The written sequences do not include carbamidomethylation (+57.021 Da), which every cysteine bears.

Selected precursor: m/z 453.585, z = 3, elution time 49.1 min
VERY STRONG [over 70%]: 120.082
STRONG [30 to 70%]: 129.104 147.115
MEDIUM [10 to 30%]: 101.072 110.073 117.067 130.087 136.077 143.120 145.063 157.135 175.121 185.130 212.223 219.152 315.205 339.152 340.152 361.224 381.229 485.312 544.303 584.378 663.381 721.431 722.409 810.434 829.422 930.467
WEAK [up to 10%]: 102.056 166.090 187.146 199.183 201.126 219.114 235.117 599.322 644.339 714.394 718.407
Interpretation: SGQFAFHVGLPAK
Match probability: 99%
Chemical formula: C64H95N17O16 | Monoisotopic mass: 1357.7143 Da | Explained intensity: 58% | Cleavages seen: 6 of 12 | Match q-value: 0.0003 | Observed mass: 1357.733 Da
Fragment annotation: [(147.12, "y1+"), (315.21, "y3+"), (485.31, "y5+"), (584.38, "y6+"), (721.43, "y7+"), (361.22, "y7++"), (145.06, "b2+"), (129.10, "y1-H2O+"), (130.09, "y1-NH3+"), (201.13, "y2-NH3+"), (599.32, "y11-NH3++"), (117.07, "a2+"), (219.11, "FA internal"), (101.07, "imm(Q)"), (110.07, "imm(H)"), (120.08, "imm(F)")]

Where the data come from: Sample origin: Homo sapiens. Conditions of this sample: strain: HK-2; material: cells. Proteolysis was carried out with trypsin. Spectra were acquired by HCD fragmentation; the instrument was Q Exactive.